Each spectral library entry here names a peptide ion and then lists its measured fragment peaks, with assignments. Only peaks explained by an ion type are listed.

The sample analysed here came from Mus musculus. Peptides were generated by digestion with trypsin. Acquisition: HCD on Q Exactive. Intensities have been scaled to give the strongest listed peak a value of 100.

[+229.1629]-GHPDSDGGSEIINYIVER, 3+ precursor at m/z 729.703
102.056(6.8) <immonium E>
110.072(22.2) <immonium H>
136.076(7.3) <immonium Y>
175.119(35.0) <y1>
199.072(6.0) <internal SE-H2O>
213.087(19.4) <internal PD>
217.082(5.1) <internal SE>
228.134(6.6) <internal IN>
230.171(49.5) <cleaved tag>
250.119(4.8) <internal NY-CO>
259.198(4.5) <a1>
278.114(5.8) <internal NY>
287.136(5.3) <y2-NH3>
287.192(25.6) <b1>
300.120(6.6) <internal PDS>
304.162(6.1) <y2>
318.669(29.3) <b4++>
353.180(5.5) <b5-H2O++>
362.184(6.2) <b5++>
386.204(5.0) <y3-NH3>
391.198(11.0) <internal INY>
396.256(47.5) <a2>
403.230(9.1) <y3>
410.694(8.9) <b6-H2O++>
415.146(10.1) <internal PDSD>
419.699(23.7) <b6++>
424.251(100.0) <b2>
448.210(14.2) <b7++>
467.716(6.0) <b8-H2O++>
476.721(28.5) <b8++>
511.232(30.7) <b9-H2O++>
516.314(11.0) <y4>
520.237(11.6) <b9++>
575.753(18.3) <b10-H2O++>
584.758(15.9) <b10++>
636.331(15.9) <b4>
679.379(14.0) <y5>
793.421(26.7) <y6>
838.391(6.5) <b6>
906.507(27.1) <y7>
1019.588(8.7) <y8>
Confidence in the match: 99%